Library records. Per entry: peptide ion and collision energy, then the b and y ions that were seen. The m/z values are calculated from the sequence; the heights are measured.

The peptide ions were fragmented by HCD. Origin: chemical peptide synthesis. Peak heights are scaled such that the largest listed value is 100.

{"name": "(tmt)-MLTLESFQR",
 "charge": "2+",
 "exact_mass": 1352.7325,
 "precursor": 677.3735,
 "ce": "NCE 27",
 "ions": [[175.119, 63, "y1+"], [361.211, 72, "b1+"], [474.295, 39, "b2+"], [537.278, 100, "y4+"], [575.342, 26, "b3+"], [666.321, 18, "y5+"], [688.427, 23, "b4+"], [779.405, 26, "y6+"], [817.469, 94, "b5+"], [880.452, 39, "y7+"], [904.501, 33, "b6+"], [993.536, 45, "y8+"], [1051.570, 15, "b7+"], [1179.628, 19, "b8+"]]}

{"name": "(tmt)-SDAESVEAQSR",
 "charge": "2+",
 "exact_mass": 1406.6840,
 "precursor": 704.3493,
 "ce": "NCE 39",
 "ions": [[175.119, 57, "y1+"], [262.151, 20, "y2+"], [317.202, 24, "b1+"], [390.210, 9, "y3+"], [432.229, 100, "b2+"], [461.247, 86, "y4+"], [503.266, 24, "b3+"], [590.289, 11, "y5+"], [632.309, 53, "b4+"], [689.358, 24, "y6+"], [719.341, 81, "b5+"], [776.390, 41, "y7+"], [818.409, 48, "b6+"], [905.432, 16, "y8+"], [947.452, 66, "b7+"], [976.469, 81, "y9+"], [1018.489, 31, "b8+"], [1091.496, 16, "y10+"], [1146.548, 12, "b9+"], [1233.580, 18, "b10+"]]}

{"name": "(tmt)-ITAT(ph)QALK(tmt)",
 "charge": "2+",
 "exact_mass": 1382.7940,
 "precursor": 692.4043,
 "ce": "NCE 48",
 "ions": [[343.254, 100, "b1+"], [376.276, 100, "y1+"], [444.302, 65, "b2+"], [489.360, 44, "y2+"], [515.339, 23, "b3+"], [560.397, 27, "y3+"], [688.456, 14, "y4+"]]}

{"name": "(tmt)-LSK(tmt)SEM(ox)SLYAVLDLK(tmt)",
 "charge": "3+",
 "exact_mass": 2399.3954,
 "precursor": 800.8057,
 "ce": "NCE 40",
 "ions": [[343.254, 19, "b1+"], [376.276, 67, "y1+"], [394.276, 4, "b3++"], [430.286, 7, "b2+"], [437.792, 5, "b4++"], [489.360, 100, "y2+"], [502.313, 37, "b5++"], [575.831, 9, "b6++"], [604.387, 49, "y3+"], [619.347, 22, "b7++"], [675.889, 19, "b8++"], [717.471, 50, "y4+"], [757.420, 17, "b9++"], [787.544, 2, "b3+"], [792.939, 12, "b10++"], [816.539, 27, "y5+"], [842.473, 3, "b11++"], [874.576, 2, "b4+"], [887.576, 26, "y6+"], [956.529, 1, "b13++"], [1003.619, 8, "b5+"], [1050.640, 19, "y7+"], [1163.724, 7, "y8+"], [1237.686, 2, "b7+"], [1250.756, 4, "y9+"]]}

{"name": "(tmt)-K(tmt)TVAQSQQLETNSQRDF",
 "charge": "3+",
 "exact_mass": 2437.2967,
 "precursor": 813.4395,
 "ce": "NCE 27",
 "ions": [[281.113, 3, "y2+"], [294.218, 4, "b1++"], [344.742, 6, "b2++"], [394.276, 29, "b3++"], [429.794, 23, "b4++"], [437.214, 9, "y3+"], [493.824, 45, "b5++"], [537.340, 27, "b6++"], [555.265, 1, "y9++"], [565.273, 6, "y4+"], [601.369, 54, "b7++"], [619.294, 3, "y10++"], [652.305, 11, "y5+"], [665.398, 100, "b8++"], [683.323, 2, "y11++"], [688.476, 1, "b2+"], [721.940, 63, "b9++"], [766.348, 12, "y6+"], [786.461, 61, "b10++"], [790.869, 2, "y13++"], [836.985, 15, "b11++"], [858.581, 6, "b4+"], [867.396, 27, "y7+"], [894.007, 7, "b12++"], [937.523, 4, "b13++"], [986.640, 4, "b5+"], [996.438, 23, "y8+"], [1001.552, 3, "b14++"], [1073.672, 3, "b6+"], [1109.522, 15, "y9+"], [1201.730, 3, "b7+"], [1237.581, 7, "y10+"], [1365.639, 2, "y11+"], [1452.671, 2, "y12+"]]}

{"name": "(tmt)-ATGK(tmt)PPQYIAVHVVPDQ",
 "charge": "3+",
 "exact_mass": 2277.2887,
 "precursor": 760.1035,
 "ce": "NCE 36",
 "ions": [[147.076, 17, "y1+"], [262.103, 14, "y2+"], [301.207, 2, "b1+"], [359.156, 34, "y3+"], [402.255, 1, "b2+"], [408.771, 7, "b4++"], [457.297, 1, "b5++"], [458.225, 6, "y4+"], [569.853, 19, "b7++"], [651.385, 35, "b8++"], [707.927, 32, "b9++"], [743.445, 100, "b10++"], [792.979, 85, "b11++"], [816.534, 7, "b4+"], [861.509, 14, "b12++"], [911.043, 3, "b13++"], [960.577, 1, "b14++"], [1414.846, 1, "b9+"], [1485.883, 2, "b10+"], [1584.951, 2, "b11+"]]}

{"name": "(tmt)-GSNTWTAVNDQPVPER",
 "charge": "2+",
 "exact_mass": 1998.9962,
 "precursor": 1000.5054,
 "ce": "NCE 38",
 "ions": [[175.119, 50, "y1+"], [287.192, 19, "b1+"], [304.162, 2, "y2+"], [374.224, 17, "b2+"], [401.214, 48, "y3+"], [488.267, 34, "b3+"], [500.283, 4, "y4+"], [589.314, 41, "b4+"], [597.336, 32, "y5+"], [725.394, 100, "y6+"], [775.394, 25, "b5+"], [840.421, 6, "y7+"], [876.441, 25, "b6+"], [947.478, 31, "b7+"], [954.464, 10, "y8+"], [1046.547, 15, "b8+"], [1053.532, 6, "y9+"], [1124.569, 10, "y10+"], [1160.590, 4, "b9+"], [1225.617, 12, "y11+"], [1275.617, 22, "b10+"], [1403.675, 6, "b11+"], [1411.696, 7, "y12+"], [1512.744, 3, "y13+"]]}

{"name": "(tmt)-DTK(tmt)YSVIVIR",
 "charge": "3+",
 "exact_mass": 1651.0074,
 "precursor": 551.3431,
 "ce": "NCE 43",
 "ions": [[175.119, 100, "y1+"], [288.203, 8, "y2+"], [345.197, 29, "b1+"], [387.271, 9, "y3+"], [402.255, 17, "b3++"], [446.245, 6, "b2+"], [483.787, 16, "b4++"], [500.355, 10, "y4+"], [527.303, 82, "b5++"], [576.837, 93, "b6++"], [599.424, 6, "y5+"], [603.892, 5, "y8++"], [633.379, 48, "b7++"], [654.416, 25, "y9++"], [682.913, 10, "b8++"], [686.456, 10, "y6+"], [739.455, 7, "b9++"], [849.519, 9, "y7+"], [1053.598, 1, "b5+"], [1265.751, 3, "b7+"]]}